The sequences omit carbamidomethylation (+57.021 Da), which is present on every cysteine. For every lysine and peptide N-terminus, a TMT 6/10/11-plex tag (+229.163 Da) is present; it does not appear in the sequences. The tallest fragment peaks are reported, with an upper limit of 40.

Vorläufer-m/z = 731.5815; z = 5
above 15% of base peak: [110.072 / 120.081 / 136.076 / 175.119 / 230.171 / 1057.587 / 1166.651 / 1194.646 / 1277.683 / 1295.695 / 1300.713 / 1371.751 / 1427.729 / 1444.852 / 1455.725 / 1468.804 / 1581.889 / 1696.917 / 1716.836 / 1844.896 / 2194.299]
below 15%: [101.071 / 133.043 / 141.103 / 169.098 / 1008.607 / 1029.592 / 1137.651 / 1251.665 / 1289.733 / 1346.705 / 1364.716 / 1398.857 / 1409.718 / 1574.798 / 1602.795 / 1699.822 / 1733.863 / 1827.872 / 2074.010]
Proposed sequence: STDRLPSAHTCFNQLDLPAYESFEKLR (prob. 99%)
Monoisotopic mass: 3652.8714 Da
Mass error: -0.1 ppm
Matched intensity: 78%
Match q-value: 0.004
Protein: E3 ubiquitin-protein ligase HUWE1 (HUWE1, Q7Z6Z7)
Protein positions: 4331-4357
Organism: Homo sapiens
Precursor neutral mass: 3652.871 Da
Order not shown by the fragments: S1-A8, S22-L26
Peak annotations:
ion	m/z
y1+	175.119
y6+	1008.607
y7+	1137.651
y8+	1300.713
y9+	1371.751
y10+	1468.804
y11+	1581.889
y12+	1696.917
b8+	1057.587
b9+	1194.646
b10+	1295.695
b11+	1455.725
b12+	1602.795
b13+	1716.836
b14+	1844.896
b10-H2O+	1277.683
b13-NH3+	1699.822
b14-NH3+	1827.872
a8+	1029.592
a9+	1166.651
a11+	1427.729
a12+	1574.798
PA-CO internal	141.103
PA internal	169.098
Q immonium	101.071
H immonium	110.072
F immonium	120.081
C(cam) immonium	133.043
Y immonium	136.076
intact tag	230.171

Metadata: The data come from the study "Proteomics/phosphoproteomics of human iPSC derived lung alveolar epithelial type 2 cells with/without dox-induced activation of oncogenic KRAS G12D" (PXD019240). The specimen is from Homo sapiens. Tryptic digestion, TMT 10-plex labelling of eight samples, pooling, basic reversed-phase HPLC into 12 fractions; each fraction analysed directly for proteome and after phosphopeptide enrichment; HCD on Q Exactive HF-X; MaxQuant/Andromeda peak lists. Recorded for this sample: strain: iPSC line with NKX2-1 GFP and SFTPC tdTomato reporters; material: iPSC-derived alveolar epithelial type 2 cells; genotype: doxycycline-inducible KRAS G12D in AAVS1; extract: whole proteome; tmt mix: doxycycline vs vehicle. Proteins were proteolysed with trypsin. Which instrument? Q Exactive HF-X. The peak lists were processed by MaxQuant, which moves fragments of known charge to their 1+ m/z.